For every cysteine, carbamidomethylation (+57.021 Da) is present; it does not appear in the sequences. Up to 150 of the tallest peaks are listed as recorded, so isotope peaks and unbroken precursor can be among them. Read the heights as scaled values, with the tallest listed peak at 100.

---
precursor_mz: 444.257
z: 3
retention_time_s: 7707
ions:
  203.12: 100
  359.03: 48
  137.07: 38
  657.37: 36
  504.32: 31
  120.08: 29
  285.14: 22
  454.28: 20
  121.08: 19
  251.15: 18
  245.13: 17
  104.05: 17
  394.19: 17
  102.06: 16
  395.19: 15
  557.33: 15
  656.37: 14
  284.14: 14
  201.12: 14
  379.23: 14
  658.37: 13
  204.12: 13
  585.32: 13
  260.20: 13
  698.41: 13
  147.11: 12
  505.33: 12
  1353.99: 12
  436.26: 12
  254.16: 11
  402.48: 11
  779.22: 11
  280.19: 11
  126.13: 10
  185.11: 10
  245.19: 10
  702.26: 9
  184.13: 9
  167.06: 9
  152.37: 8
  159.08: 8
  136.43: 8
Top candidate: RPVTMLEPFIK
How sure: secure
Alternative assignments: n/a
Formula: C62H103N15O15S
Explained intensity: 23%
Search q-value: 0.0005
Taxon: Physcomitrium patens
Neutral mass: 1329.749 Da
Assignments: 504.32 y4, 120.08 immonium F, 454.28 b4, 104.05 immonium M, 102.06 immonium E, 585.32 b5, 260.20 y2, 147.11 y1, 436.26 b4-H2O, 254.16 b2

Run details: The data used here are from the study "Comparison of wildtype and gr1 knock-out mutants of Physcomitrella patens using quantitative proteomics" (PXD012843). Taxon: Physcomitrium patens. The sample: material: protonema; treatment: high light; time: 1 h; mixed genotypes: wild type background (plastid roGFP2 sensor line) and gr1 knockout. The peptides come from proteins digested with trypsin. MS/MS on Q Exactive, fragmentation by HCD.